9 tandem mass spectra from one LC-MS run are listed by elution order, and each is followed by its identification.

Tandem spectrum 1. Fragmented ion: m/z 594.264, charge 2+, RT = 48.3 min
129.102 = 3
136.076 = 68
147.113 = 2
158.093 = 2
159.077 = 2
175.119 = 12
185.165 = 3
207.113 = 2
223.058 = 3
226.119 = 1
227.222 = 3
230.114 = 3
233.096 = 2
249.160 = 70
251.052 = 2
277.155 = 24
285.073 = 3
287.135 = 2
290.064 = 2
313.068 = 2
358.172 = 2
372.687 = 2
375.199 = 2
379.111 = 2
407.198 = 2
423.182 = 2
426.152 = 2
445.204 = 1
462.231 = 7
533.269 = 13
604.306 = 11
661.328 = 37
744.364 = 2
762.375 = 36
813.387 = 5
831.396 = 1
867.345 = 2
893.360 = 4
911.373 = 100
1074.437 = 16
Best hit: LYC[+45.9877]TGAASAER (highly likely, 90%)
From protein: Unconventional myosin-Ib (myo1b, A0A8M1RIU5)
Marked peaks: 136.076: Y immonium; 158.093: y1-NH3; 159.077: int(TG); 175.119: y1; 223.058: int(C[+45.9877]T-CO); 230.114: int(TGA); 249.160: a2; 251.052: int(C[+45.9877]T); 277.155: b2; 285.073: int(YC[+45.9877]-CO); 287.135: y2-NH3; 313.068: int(YC[+45.9877]); 358.172: y3-NH3; 372.687: y8-H2O(2+); 375.199: y3; 379.111: int(C[+45.9877]TGA); 426.152: b3; 445.204: y4-NH3; 462.231: y4; 533.269: y5; 604.306: y6; 661.328: y7; 744.364: y8-H2O; 762.375: y8; 893.360: y9-H2O; 911.373: y9; 1074.437: y10

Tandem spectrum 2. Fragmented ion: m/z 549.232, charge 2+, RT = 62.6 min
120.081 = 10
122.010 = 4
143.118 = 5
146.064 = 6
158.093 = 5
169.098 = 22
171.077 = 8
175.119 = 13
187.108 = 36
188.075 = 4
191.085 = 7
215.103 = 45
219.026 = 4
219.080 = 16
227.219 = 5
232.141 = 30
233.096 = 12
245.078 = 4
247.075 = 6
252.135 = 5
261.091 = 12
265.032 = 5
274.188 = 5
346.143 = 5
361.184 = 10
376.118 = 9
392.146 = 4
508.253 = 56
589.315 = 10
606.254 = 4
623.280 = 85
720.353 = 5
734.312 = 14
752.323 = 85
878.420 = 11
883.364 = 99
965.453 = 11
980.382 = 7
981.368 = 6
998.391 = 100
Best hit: VDMEDFEGR (almost certain, 99%)
Matched intensity: 85%
From protein: Microfibril-associated glycoprotein 4-like (mfap4.14, A0A2R8RUH9)
Marked peaks: 120.081: F immonium; 158.093: y1-NH3; 175.119: y1; 187.108: a2; 215.103: b2; 219.080: int(DM-CO); 232.141: y2; 233.096: int(ME-CO); 245.078: int(ED); 247.075: int(DM); 261.091: int(ME); 346.143: b3; 361.184: y3; 376.118: int(DME); 392.146: int(EDF); 508.253: y4; 606.254: y5-NH3; 623.280: y5; 734.312: y6-H2O; 752.323: y6; 883.364: y7; 980.382: y8-H2O; 981.368: y8-NH3; 998.391: y8

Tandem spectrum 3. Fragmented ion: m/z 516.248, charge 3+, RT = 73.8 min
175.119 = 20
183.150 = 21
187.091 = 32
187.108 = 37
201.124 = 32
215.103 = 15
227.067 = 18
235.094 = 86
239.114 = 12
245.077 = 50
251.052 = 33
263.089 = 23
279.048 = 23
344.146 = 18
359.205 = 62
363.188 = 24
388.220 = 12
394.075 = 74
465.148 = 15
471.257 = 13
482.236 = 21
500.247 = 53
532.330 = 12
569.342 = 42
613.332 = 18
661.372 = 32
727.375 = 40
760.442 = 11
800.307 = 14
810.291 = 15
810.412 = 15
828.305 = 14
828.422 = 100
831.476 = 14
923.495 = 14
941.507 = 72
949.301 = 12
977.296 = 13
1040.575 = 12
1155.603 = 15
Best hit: LC[+45.9877]EDVLTNIHTDK (highly likely, 90%)
From protein: Protein NipSnap homolog 2 (nipsnap2, Q9PU58)
Marked peaks: 187.108: int(DV-CO); 215.103: int(DV); 235.094: a2; 239.114: int(HT); 245.077: b2-H2O; 251.052: int(C[+45.9877]E-CO); 263.089: b2; 279.048: int(C[+45.9877]E); 344.146: int(EDV); 363.188: y3; 394.075: int(C[+45.9877]ED); 471.257: y8(2+); 482.236: y4-H2O; 500.247: y4; 613.332: y5; 727.375: y6; 810.412: y7-H2O; 828.422: y7; 923.495: y8-H2O; 941.507: y8; 1040.575: y9; 1155.603: y10

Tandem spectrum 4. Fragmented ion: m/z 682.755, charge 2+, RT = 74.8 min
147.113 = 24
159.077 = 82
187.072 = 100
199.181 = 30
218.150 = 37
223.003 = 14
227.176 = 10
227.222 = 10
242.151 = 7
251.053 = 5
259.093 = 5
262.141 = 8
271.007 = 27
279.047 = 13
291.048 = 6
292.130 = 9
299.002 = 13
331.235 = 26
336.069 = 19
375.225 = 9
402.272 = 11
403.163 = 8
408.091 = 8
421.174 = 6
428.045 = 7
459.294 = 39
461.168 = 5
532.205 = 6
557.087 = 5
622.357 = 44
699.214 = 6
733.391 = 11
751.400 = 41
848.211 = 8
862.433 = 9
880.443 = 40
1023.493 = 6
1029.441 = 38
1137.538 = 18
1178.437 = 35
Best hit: GEC[+45.9877]C[+45.9877]EEYGALAK (highly likely, 90%)
From protein: Bucky ball (buc, H0WFA5)
Marked peaks: 147.113: y1; 159.077: a2; 187.072: b2; 218.150: y2; 242.151: int(GAL); 251.053: int(EC[+45.9877]-CO); 259.093: int(EE); 271.007: int(C[+45.9877]C[+45.9877]-CO); 279.047: int(EC[+45.9877]); 292.130: int(YGA); 299.002: int(C[+45.9877]C[+45.9877]); 331.235: y3; 336.069: b3; 402.272: y4; 408.091: int(C[+45.9877]EE); 421.174: int(EYGA); 428.045: int(EC[+45.9877]C[+45.9877]); 459.294: y5; 557.087: int(EC[+45.9877]C[+45.9877]E); 622.357: y6; 733.391: y7-H2O; 751.400: y7; 862.433: y8-H2O; 880.443: y8; 1029.441: y9; 1178.437: y10

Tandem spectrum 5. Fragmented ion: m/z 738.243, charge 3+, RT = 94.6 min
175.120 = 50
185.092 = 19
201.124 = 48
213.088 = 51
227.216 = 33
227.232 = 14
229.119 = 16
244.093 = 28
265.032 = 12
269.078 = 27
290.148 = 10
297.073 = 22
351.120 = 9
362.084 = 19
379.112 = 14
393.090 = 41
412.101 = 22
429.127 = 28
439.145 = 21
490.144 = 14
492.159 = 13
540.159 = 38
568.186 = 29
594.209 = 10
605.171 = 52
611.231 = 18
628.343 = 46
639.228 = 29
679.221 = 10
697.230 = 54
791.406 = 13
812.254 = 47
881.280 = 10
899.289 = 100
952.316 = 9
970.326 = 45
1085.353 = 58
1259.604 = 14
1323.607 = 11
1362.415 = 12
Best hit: FC[+45.9877]DQVPDC[+45.9877]QDASDEEC[+45.9877]DR (highly likely, 90%)
From protein: Uncharacterized protein si:dkey-88l16.3 isoform X1 (si:dkey-88l16.3, A0AC58GLH5)
Marked peaks: 175.120: y1; 185.092: int(PD-CO); 213.088: int(PD); 244.093: int(DQ); 265.032: int(C[+45.9877]D); 269.078: a2; 290.148: y2; 297.073: b2; 362.084: int(PDC[+45.9877]); 393.090: int(C[+45.9877]DQ); 412.101: b3; 439.145: y3; 490.144: int(PDC[+45.9877]Q); 492.159: int(C[+45.9877]DQV); 540.159: b4; 568.186: y4; 605.171: int(PDC[+45.9877]QD); 611.231: a5; 639.228: b5; 679.221: y5-H2O; 697.230: y5; 812.254: y6; 881.280: y7-H2O; 899.289: y7; 952.316: y8-H2O; 970.326: y8; 1085.353: y9; 1362.415: y11

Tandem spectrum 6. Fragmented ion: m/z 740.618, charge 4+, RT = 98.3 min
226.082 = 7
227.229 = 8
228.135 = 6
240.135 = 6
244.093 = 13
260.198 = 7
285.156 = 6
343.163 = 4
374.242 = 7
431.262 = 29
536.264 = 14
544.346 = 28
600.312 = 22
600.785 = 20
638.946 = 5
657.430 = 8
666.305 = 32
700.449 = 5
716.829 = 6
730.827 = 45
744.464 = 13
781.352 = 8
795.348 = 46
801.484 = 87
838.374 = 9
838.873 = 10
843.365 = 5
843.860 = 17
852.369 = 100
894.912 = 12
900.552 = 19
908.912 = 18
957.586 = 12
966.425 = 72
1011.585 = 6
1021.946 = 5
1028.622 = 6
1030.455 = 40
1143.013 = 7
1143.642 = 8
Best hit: RITNDAREDEMEENLDQVGSIIGNLK (almost certain, 99%)
Matched intensity: 89%
From protein: Synaptosomal-associated protein (snap23.1, A0A8M2B5L7)
Marked peaks: 226.082: int(EN-H2O); 228.135: int(NL); 244.093: int(EN); 260.198: y2; 285.156: int(QVG); 343.163: int(NLD); 374.242: y3; 431.262: y4; 536.264: b9(2+); 544.346: y5; 600.312: b5; 600.785: b10(2+); 657.430: y6; 666.305: b11(2+); 730.827: b12(2+); 744.464: y7; 795.348: b13(2+); 801.484: y8; 843.365: b14-H2O(2+); 843.860: b14-NH3(2+); 852.369: b14(2+); 900.552: y9; 908.912: b15(2+); 966.425: b16(2+); 1011.585: y10-NH3; 1021.946: b17-NH3(2+); 1030.455: b17(2+); 1143.013: b20-H2O(2+); 1143.642: y11

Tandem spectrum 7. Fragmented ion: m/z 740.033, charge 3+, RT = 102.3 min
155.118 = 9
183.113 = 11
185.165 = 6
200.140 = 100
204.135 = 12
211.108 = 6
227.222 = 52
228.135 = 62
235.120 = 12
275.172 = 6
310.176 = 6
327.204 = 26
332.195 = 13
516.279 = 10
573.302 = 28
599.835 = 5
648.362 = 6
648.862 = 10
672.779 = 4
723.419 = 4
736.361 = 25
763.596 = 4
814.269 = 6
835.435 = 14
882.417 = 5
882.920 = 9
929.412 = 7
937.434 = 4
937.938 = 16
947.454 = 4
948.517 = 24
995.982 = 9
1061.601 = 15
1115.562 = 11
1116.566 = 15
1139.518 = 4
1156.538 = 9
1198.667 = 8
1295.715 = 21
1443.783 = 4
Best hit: NLVQC[+45.9877]GDFPHLLVYGPSGAGK (highly likely, 90%)
From protein: Replication factor C subunit 3 (rfc3, Q8AW06)
Marked peaks: 200.140: a2; 204.135: y2; 211.108: b2-NH3; 228.135: b2; 235.120: int(PH); 275.172: y3; 310.176: b3-NH3; 327.204: b3; 332.195: y4; 516.279: y6; 573.302: y7; 599.835: y12(2+); 648.362: y13(2+); 723.419: int(PHLLVY); 736.361: y8; 835.435: y9; 882.417: y17(2+); 882.920: y17(2+) isotope; 937.938: y18-NH3(2+); 948.517: y10; 995.982: y19(2+); 1061.601: y11; 1198.667: y12; 1295.715: y13

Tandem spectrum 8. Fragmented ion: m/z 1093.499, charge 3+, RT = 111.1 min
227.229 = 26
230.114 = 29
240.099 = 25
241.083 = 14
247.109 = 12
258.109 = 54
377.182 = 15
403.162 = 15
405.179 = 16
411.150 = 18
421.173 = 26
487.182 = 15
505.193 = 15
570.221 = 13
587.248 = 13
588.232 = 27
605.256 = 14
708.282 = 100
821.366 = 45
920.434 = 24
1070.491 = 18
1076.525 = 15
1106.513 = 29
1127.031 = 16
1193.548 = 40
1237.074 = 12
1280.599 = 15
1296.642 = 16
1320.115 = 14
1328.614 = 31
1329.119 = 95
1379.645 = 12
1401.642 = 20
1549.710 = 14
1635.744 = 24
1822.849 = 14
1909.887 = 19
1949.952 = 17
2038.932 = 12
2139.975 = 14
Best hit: QEYTTPSGYLTESSVSFAHSWVLPAESC[+45.9877]R (highly likely, 90%)
From protein: Vitellogenin 2 (vtg2, Q1MTC4)
Marked peaks: 230.114: a2; 240.099: b2-H2O; 241.083: b2-NH3; 258.109: b2; 403.162: b3-H2O; 405.179: int(PSGY); 411.150: y3; 421.173: b3; 505.193: b4-NH3; 605.256: b5-H2O; 708.282: y6; 821.366: y7; 920.434: y8; 1106.513: y9; 1193.548: y10; 1328.614: y24(2+); 1329.119: y24(2+) isotope; 1401.642: y12; 1635.744: y14

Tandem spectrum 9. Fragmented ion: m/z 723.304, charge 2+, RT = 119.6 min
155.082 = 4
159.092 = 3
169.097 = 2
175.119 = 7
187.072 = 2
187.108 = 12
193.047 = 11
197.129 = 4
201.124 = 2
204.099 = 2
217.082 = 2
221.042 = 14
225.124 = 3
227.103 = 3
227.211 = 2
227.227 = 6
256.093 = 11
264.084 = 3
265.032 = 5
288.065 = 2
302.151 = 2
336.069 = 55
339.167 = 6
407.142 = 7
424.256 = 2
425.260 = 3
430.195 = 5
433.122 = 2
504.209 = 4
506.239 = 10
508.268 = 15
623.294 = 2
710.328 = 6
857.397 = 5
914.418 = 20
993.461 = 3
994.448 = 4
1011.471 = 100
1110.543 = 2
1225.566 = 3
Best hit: AC[+45.9877]DVPGFSDWFR (highly likely, 90%)
Marked peaks: 155.082: int(PG); 159.092: W immonium; 175.119: y1; 193.047: a2; 197.129: int(VP); 221.042: b2; 265.032: int(C[+45.9877]D); 302.151: int(PGF); 336.069: b3; 504.209: int(PGFSD); 506.239: y8(2+); 508.268: y3; 623.294: y4; 710.328: y5; 857.397: y6; 914.418: y7; 993.461: y8-H2O; 994.448: y8-NH3; 1011.471: y8; 1110.543: y9; 1225.566: y10

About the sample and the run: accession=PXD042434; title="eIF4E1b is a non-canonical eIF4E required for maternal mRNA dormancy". Sample: Danio rerio. Peptides were generated by digestion with trypsin. Fragmentation was done with HCD.